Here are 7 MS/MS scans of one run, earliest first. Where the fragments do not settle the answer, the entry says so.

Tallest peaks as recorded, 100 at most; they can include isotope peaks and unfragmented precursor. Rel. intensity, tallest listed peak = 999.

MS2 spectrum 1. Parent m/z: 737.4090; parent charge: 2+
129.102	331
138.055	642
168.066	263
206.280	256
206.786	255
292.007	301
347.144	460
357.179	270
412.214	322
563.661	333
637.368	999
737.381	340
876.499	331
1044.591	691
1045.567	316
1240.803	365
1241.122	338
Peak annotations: 637.368 y6, 876.499 y9, 1044.591 y11, 129.102 y1-H2O, 412.214 b4-H2O
Best match: TKAEPAPAAPPAPQK, 60%

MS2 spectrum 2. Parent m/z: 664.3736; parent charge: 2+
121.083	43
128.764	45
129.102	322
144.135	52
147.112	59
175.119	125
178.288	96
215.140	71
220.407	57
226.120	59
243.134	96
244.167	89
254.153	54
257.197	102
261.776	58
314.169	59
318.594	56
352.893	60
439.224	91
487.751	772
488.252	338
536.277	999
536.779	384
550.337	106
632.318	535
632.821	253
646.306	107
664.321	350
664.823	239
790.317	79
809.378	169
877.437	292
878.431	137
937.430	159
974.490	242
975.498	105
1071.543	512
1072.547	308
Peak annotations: 175.119 y1, 550.337 y4, 877.437 y7, 439.224 y7^2, 974.490 y8, 487.751 y8^2, 1071.543 y9, 536.277 y9^2, 257.197 b2, 488.252 y8^2+i, 536.779 y9^2+i, 975.498 y8+i, 1072.547 y9+i
Best match: KKPPPDDIYVR, 99%
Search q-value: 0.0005; Organism: Zalophus californianus

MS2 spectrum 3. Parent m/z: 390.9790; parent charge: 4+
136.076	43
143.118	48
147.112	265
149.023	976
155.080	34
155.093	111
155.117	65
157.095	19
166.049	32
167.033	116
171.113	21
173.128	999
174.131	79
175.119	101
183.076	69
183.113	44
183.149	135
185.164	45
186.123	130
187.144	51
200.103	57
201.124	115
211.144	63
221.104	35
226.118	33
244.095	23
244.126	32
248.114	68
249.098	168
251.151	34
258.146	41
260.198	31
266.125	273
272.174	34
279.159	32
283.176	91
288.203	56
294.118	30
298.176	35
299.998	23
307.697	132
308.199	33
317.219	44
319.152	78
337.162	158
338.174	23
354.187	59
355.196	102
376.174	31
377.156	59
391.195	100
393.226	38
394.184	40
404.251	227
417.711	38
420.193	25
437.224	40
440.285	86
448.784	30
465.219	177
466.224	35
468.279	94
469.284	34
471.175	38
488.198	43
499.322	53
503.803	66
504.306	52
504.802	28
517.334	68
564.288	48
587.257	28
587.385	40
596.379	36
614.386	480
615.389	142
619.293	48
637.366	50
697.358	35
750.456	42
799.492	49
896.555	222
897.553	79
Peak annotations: 147.112 y1, 260.198 y2, 317.219 y3, 404.251 y4, 517.334 y5, 614.386 y6, 307.697 y6^2, 896.555 y9, 448.784 y9^2, 201.124 b2, 499.322 y5-H2O, 596.379 y6-H2O, 503.803 y10-H2O^2, 183.113 b2-H2O, 173.128 a2, 258.146 LSG internal, 283.176 PGK internal, 298.176 PLS internal, 337.162 AQH internal, 355.196 PLSG internal, 394.184 QHQ internal, 465.219 AQHQ internal, 468.279 PLSGI internal, 174.131 a2+i, 308.199 y6^2+i, 466.224 AQHQ internal+i, 469.284 PLSGI internal+i, 504.306 y10-H2O^2+i, 615.389 y6+i, 897.553 y9+i
Best match: TVAQHQPGKPLSGIK, 99%
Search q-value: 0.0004; Organism: Zalophus californianus

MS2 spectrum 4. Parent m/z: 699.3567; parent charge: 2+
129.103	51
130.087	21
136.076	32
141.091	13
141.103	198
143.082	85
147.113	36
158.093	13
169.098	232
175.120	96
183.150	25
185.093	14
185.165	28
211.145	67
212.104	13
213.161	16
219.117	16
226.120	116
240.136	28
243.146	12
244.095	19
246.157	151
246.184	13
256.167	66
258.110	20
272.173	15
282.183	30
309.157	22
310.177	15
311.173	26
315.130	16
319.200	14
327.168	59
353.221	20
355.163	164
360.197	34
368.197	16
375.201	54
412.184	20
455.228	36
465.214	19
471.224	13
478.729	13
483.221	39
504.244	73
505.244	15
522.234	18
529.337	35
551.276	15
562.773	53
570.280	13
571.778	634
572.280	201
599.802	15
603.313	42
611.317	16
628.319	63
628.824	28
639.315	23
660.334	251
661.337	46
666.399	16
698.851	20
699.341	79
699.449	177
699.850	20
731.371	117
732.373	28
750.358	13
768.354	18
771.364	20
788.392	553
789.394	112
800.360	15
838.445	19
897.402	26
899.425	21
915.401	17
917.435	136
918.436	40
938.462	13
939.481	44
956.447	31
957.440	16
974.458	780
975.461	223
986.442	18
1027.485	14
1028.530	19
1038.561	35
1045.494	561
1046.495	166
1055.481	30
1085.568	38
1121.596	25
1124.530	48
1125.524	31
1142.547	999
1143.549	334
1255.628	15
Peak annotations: 175.120 y1, 246.157 y2, 375.201 y3, 504.244 y4, 603.313 y5, 660.334 y6, 731.371 y7, 788.392 y8, 917.435 y9, 974.458 y10, 1045.494 y11, 1142.547 y12, 571.778 y12^2, 1255.628 y13, 628.319 y13^2, 143.082 b2, 256.167 b3, 353.221 b4, 158.093 y1-NH3, 771.364 y8-NH3, 899.425 y9-H2O, 956.447 y10-H2O, 478.729 y10-H2O^2, 1027.485 y11-H2O, 1124.530 y12-H2O, 562.773 y12-H2O^2, 141.103 PA-CO internal, 169.098 PA internal, 183.150 LP-CO internal, 211.145 LP internal, 226.120 PAG internal, 244.095 GEG internal, 258.110 AGE internal, 282.183 ALP internal, 315.130 AGEG internal, 355.163 PAGE internal, 412.184 PAGEG internal, 483.221 PAGEGA internal, 505.244 y4+i, 572.280 y12^2+i, 628.824 y13^2+i, 661.337 y6+i, 732.373 y7+i, 789.394 y8+i, 918.436 y9+i, 975.461 y10+i, 1046.495 y11+i, 1125.524 y12-H2O+i, 1143.549 y12+i
Best match: AALPAGEGAGVEEAR, 99%
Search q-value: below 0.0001; Organism: Zalophus californianus

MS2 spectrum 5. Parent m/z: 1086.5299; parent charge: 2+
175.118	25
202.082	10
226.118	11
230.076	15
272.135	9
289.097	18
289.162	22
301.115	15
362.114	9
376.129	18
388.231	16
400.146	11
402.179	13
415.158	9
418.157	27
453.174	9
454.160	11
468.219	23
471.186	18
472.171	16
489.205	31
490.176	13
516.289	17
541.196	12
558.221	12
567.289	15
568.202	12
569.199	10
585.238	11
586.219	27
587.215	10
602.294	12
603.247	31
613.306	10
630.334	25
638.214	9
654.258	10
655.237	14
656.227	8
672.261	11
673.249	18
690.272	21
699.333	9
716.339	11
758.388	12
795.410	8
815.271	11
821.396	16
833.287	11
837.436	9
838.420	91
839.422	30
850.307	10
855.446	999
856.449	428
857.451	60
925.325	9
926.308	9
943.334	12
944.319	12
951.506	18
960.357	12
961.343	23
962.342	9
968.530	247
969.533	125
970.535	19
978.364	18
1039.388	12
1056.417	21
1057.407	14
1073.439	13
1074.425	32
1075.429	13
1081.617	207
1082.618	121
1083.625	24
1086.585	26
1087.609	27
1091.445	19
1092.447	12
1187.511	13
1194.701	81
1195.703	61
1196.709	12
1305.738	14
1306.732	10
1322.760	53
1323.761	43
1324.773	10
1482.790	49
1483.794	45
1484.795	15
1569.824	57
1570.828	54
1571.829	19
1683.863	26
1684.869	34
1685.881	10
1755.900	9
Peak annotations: 175.118 y1, 289.162 y2, 388.231 y3, 516.289 y4, 630.334 y5, 758.388 y6, 855.446 y7, 968.530 y8, 1081.617 y9, 1194.701 y10, 1322.760 y11, 1482.790 y12, 1569.824 y13, 1683.863 y14, 418.157 b4, 690.272 b7, 850.307 b8, 978.364 b9, 1091.445 b10, 272.135 y2-NH3, 613.306 y5-NH3, 838.420 y7-NH3, 951.506 y8-NH3, 1305.738 y11-NH3, 400.146 b4-H2O, 471.186 b5-H2O, 472.171 b5-NH3, 586.219 b6-NH3, 672.261 b7-H2O, 673.249 b7-NH3, 960.357 b9-H2O, 961.343 b9-NH3, 1073.439 b10-H2O, 1074.425 b10-NH3, 1187.511 b11-NH3, 202.082 NS internal, 226.118 PQ internal, 230.076 ND internal, 289.097 C[Carbamidomethyl]Q internal, 301.115 NDA internal, 362.114 NSC[Carbamidomethyl] internal, 376.129 SC[Carbamidomethyl]Q internal, 402.179 C[Carbamidomethyl]QI internal, 415.158 NDAN internal, 468.219 PQNQ internal, 490.176 NSC[Carbamidomethyl]Q internal, 567.289 PQNQV internal, 839.422 y7-NH3+i, 856.449 y7+i, 857.451 y7+2i, 962.342 b9-NH3+i, 969.533 y8+i, 970.535 y8+2i, 1075.429 b10-NH3+i, 1082.618 y9+i, 1083.625 y9+2i, 1092.447 b10+i, 1195.703 y10+i, 1196.709 y10+2i, 1306.732 y11-NH3+i, 1323.761 y11+i, 1324.773 y11+2i, 1483.794 y12+i, 1484.795 y12+2i, 1570.828 y13+i, 1571.829 y13+2i, 1684.869 y14+i, 1685.881 y14+2i
Best match: STNDANSC[Carbamidomethyl]QIIIPQNQVNR, 99%
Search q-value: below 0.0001; Organism: Zalophus californianus

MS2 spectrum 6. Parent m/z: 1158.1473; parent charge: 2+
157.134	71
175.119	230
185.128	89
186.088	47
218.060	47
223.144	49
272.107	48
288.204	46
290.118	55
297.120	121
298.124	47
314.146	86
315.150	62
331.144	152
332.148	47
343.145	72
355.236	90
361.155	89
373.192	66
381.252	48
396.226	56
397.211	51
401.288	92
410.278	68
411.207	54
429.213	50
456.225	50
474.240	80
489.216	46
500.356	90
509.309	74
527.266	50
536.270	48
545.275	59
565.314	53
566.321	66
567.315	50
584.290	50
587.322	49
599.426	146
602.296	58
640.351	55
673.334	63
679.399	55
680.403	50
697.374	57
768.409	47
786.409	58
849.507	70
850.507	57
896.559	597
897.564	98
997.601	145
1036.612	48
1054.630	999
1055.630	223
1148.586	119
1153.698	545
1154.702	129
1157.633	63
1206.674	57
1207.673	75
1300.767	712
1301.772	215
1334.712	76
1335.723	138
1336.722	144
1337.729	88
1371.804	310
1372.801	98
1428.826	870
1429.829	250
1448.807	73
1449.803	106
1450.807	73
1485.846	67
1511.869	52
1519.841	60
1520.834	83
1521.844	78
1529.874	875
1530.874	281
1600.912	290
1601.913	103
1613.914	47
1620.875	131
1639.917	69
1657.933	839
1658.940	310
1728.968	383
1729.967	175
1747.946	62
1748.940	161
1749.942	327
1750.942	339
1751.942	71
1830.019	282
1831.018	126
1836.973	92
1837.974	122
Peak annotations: 175.119 y1, 288.204 y2, 401.288 y3, 500.356 y4, 599.426 y5, 896.559 y8, 997.601 y9, 1054.630 y10, 1153.698 y11, 1300.767 y12, 1371.804 y13, 1428.826 y14, 1529.874 y15, 1600.912 y16, 1657.933 y17, 1728.968 y18, 1830.019 y19, 185.128 b2, 355.236 b4, 587.322 b6, 1036.612 y10-H2O, 1511.869 y15-H2O, 1639.917 y17-H2O, 640.351 b7-H2O, 697.374 b8-H2O, 768.409 b9-H2O, 157.134 a2, 272.107 GMT-H2O internal, 290.118 GMT internal, 361.155 GMTA internal, 397.211 PAEV internal, 897.564 y8+i, 1055.630 y10+i, 1154.702 y11+i, 1301.772 y12+i, 1372.801 y13+i, 1429.829 y14+i, 1530.874 y15+i, 1601.913 y16+i, 1658.940 y17+i, 1729.967 y18+i, 1831.018 y19+i
Best match: ALIGMTAGATGAFVGTPAEVVLIR, 99%
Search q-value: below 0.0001; Organism: Zalophus californianus

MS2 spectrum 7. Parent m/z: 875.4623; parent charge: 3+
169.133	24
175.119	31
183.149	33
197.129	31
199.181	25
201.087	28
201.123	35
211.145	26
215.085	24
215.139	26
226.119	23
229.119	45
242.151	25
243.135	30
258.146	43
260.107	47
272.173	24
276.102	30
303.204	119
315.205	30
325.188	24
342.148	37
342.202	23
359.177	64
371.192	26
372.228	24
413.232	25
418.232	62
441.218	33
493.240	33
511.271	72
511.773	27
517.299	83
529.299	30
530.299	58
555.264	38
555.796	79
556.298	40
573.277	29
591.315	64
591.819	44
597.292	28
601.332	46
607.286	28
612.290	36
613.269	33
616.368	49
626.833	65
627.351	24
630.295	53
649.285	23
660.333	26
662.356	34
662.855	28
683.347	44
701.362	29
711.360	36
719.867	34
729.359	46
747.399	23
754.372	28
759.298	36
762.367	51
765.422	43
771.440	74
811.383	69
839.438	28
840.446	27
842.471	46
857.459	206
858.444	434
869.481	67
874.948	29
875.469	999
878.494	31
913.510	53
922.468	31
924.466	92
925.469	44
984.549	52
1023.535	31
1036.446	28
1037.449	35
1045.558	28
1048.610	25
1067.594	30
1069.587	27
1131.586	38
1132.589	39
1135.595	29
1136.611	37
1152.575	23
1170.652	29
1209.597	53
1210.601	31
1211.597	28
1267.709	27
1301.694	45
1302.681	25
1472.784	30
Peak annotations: 315.205 y3, 372.228 y4, 530.299 y6, 601.332 y7, 771.440 y9, 842.471 y10, 913.510 y11, 984.549 y12, 1131.586 y13, 1301.694 y15, 612.290 b7, 683.347 b8, 201.123 y2-NH3, 413.232 y10-NH3^2, 1067.594 y13-CH4SO, 1069.587 y26-NH3^2, 922.468 b11-H2O, 875.469 precursor^3, 1132.589 y13+i
Best match: TPEAAAAAIGSVAAAAAVM[Oxidation]AAAGIASAGPAK, 90%
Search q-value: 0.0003; Organism: Zalophus californianus

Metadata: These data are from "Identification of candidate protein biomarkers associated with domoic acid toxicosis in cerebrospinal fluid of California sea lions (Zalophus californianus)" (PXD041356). Organism: Zalophus californianus. Sample conditions: material: cerebrospinal fluid; setting: stranded animals in rehabilitation, collected post-mortem. Enzymatic digestion was performed using trypsin. The spectra were recorded on Orbitrap Fusion Lumos.